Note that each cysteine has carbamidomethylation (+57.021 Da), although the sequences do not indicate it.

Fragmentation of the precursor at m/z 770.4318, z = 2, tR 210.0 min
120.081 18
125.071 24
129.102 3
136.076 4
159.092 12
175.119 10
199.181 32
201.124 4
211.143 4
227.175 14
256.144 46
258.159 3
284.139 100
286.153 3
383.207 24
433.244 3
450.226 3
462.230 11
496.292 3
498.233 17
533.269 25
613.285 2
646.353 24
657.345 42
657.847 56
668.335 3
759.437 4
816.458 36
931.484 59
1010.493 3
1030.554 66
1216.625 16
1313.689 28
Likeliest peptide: LLPWVDGLLAASER
Probability: 99%
Not ruled out: none
Molecular formula: C71H114N18O20
Precursor mass error: +2.2 ppm
Share of listed intensity explained: 90%
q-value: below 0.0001
Observed mass: 1538.849 Da
Order not fixed by the main ion series: A11-E13
Interpreted peaks: {"y1": 175.119, "y4": 462.230, "y5": 533.269, "y6": 646.353, "y7": 759.437, "y8": 816.458, "y9": 931.484, "y10": 1030.554, "y11": 1216.625, "y12": 1313.689, "y12 2+": 657.345, "b2": 227.175, "y2-H2O": 286.153, "a2": 199.181, "int. LP": 211.143, "int. PW-CO": 256.144, "int. PW": 284.139, "int. PWV": 383.207, "int. LPWV": 496.292, "int. PWVD": 498.233, "imm W": 159.092, "y12 2+ iso1": 657.847}

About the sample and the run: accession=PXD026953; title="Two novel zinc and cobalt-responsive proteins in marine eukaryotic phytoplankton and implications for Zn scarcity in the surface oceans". Proteolysis was carried out with trypsin. Recorded on Q Exactive.